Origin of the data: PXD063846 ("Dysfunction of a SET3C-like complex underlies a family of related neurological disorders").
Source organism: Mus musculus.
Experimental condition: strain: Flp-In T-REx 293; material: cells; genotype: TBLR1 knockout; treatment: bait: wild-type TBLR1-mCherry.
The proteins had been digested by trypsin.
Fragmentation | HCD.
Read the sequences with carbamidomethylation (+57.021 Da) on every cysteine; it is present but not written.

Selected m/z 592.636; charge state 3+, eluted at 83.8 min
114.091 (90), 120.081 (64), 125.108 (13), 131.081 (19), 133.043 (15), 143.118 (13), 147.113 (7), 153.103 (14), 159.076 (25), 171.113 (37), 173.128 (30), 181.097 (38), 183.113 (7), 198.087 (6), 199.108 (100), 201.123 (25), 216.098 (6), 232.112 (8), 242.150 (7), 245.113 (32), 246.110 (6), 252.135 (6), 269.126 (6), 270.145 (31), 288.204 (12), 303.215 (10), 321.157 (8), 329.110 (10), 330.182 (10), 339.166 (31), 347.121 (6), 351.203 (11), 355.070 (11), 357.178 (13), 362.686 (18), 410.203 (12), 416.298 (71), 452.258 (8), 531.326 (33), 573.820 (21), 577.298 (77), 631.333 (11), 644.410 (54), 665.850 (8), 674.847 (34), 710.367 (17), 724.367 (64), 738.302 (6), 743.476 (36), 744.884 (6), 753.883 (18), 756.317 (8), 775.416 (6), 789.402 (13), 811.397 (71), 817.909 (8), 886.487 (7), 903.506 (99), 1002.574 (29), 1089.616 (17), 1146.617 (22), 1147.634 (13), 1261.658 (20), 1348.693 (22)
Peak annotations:
- y1 +K, 147.113
- y2 +R, 303.215
- y3 +L, 416.298
- y4 +D, 531.326
- y5 +L, 644.410
- y6 +V, 743.476
- y7 +C, 903.506
- y7^2, 452.258
- y8 +V, 1002.574
- y9 +S, 1089.616
- y10^2 +G, 573.820
- y11 +D, 1261.658
- y11^2, 631.333
- y12 +S, 1348.693
- y12^2, 674.847
- y13^2 +A, 710.367
- y14^2 +S, 753.883
- y15^2 +A, 789.402
- y16^2 +G, 817.909
- b2 +(ac)-VG, 199.108
- b3 +A, 270.145
- b4 +S, 357.178
- y7-NH3, 886.487
- y12-H2O^2, 665.850
- y14-H2O^2, 744.884
- b2-H2O, 181.097
- b3-H2O, 252.135
- b4-H2O, 339.166
- b5-H2O, 410.203
- b9-H2O, 756.317
- a1, 114.091
- a2, 171.113
- a3, 242.150
- int AS-CO, 131.081
- int AS, 159.076
- int GAS-H2O, 198.087
- int GAS, 216.098
- int SAS, 246.110
- int SDGS, 347.121
- imm(C(cam)), 133.043
Proposed sequence: (ac)-VGASASDGSVCVLDLRK, 85%
Calculated mass: 1774.8883 Da; Explained intensity: 65%; Bond coverage: 16 of 16; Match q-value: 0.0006